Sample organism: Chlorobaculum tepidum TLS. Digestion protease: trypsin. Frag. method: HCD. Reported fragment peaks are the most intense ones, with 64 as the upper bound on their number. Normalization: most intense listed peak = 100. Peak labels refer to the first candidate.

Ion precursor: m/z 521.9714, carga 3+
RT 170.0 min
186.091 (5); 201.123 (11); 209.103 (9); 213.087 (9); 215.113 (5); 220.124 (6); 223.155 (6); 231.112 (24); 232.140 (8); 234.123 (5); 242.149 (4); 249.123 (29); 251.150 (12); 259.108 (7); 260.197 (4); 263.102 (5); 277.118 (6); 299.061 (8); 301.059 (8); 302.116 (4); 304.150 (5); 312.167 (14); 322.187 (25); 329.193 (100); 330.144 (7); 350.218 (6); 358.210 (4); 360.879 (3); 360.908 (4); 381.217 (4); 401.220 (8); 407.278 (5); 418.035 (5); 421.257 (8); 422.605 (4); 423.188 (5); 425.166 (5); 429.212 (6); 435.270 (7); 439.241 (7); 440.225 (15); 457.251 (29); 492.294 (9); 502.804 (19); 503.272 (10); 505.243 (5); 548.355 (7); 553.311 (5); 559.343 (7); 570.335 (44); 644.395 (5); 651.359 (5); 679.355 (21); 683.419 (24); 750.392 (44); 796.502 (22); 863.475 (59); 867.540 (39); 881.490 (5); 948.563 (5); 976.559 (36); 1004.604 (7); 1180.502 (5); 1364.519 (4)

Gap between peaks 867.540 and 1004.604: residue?
A residue mass of 137.059, that of histidine (H), matches the observed gap of 137.064.

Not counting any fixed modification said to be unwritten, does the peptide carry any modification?
No modification to report.

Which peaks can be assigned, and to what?
232.14 -> y_2 +GR, 329.19 -> y_3 +P, 457.25 -> y_4 +Q, 570.34 -> y_5 +L, 683.42 -> y_6 +L, 796.50 -> y_7 +L, 867.54 -> y_8 +A, 1004.60 -> y_9 +H, 502.80 -> y_9++, 559.34 -> y_10++ +L, 644.40 -> y_12++ +AV, 277.12 -> b_2 +EF, 881.49 -> b_8, 215.11 -> y_2-NH3, 312.17 -> y_3-NH3, 439.24 -> y_4-H2O, 440.23 -> y_4-NH3, 553.31 -> y_5-NH3, 259.11 -> b_2-H2O, 330.14 -> b_3-H2O, 429.21 -> b_4-H2O, 679.36 -> b_6-H2O, 750.39 -> b_7-H2O, 863.48 -> b_8-H2O, 976.56 -> b_9-H2O, 249.12 -> a_2, 209.10 -> internal-HA, 223.16 -> internal-LH-CO, 242.15 -> internal-LQ, 251.15 -> internal-LH, 322.19 -> internal-LHA, 350.22 -> internal-VLH, 421.26 -> internal-AVLH, 435.27 -> internal-LHAL

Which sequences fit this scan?
EFAVLHALLLQPGR (99%)